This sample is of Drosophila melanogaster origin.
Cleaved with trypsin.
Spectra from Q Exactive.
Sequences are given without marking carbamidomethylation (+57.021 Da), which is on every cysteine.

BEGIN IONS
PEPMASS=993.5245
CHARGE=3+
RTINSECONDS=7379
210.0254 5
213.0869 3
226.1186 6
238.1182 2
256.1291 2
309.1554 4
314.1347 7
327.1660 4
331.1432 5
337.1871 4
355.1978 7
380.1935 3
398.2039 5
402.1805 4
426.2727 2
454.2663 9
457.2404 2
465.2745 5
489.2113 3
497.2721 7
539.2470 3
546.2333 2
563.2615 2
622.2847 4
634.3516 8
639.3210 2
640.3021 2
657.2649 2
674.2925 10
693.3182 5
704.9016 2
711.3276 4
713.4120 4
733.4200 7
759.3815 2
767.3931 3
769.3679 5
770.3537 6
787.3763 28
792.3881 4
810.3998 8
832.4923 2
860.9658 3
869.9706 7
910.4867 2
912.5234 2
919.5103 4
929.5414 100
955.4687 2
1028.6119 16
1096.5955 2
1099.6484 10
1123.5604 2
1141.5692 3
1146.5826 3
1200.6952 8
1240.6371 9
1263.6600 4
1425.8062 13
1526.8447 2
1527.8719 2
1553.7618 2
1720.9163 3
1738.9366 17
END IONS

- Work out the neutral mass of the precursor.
  By the relation M = (m/z − 1.00728) × 3, M is 2977.552 Da.

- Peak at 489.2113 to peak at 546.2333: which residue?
  Delta = 57.0220; match: glycine (G) (residue mass 57.0215).

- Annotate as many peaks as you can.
  213.0869 internal PD, 226.1186 internal PQ, 238.1182 internal PAS-H2O, 256.1291 internal PAS, 309.1554 internal TPQ-H2O, 314.1347 internal PDT, 327.1660 internal TPQ, 331.1432 b3, 355.1978 internal PASV, 398.2039 internal PQTA, 402.1805 b4, 454.2663 internal PASVV, 465.2745 y9++, 489.2113 b5, 497.2721 internal PQTAV, 539.2470 internal PDTPQ, 546.2333 b6, 634.3516 y6, 657.2649 b7-NH3, 674.2925 b7, 713.4120 y14++, 733.4200 y7, 759.3815 a8, 769.3679 b8-H2O, 770.3537 b8-NH3, 787.3763 b8, 832.4923 y8, 860.9658 y17-H2O++, 869.9706 y17++, 912.5234 y9-NH3, 919.5103 y18++, 929.5414 y9, 955.4687 b10, 1028.6119 y10, 1096.5955 y22++, 1099.6484 y11, 1123.5604 b12-H2O, 1141.5692 b12, 1200.6952 y12, 1240.6371 b13, 1425.8062 y14, 1526.8447 y15, 1553.7618 b16, 1720.9163 y17-H2O, 1738.9366 y17

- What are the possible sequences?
  AMQASGQIPASVVPDTPQTAVPVVGSTITR (very high)

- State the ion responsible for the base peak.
  m/z 929.5414, ion y9, the last 9 residues (PVVGSTITR), charge 1+.

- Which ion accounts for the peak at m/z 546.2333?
  At m/z 546.2333 the ion is b6, which denotes the first 6 residues (AMQASG), charge 1+.

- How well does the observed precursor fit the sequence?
  Theory gives m/z 993.5254; the error is then -0.9 ppm.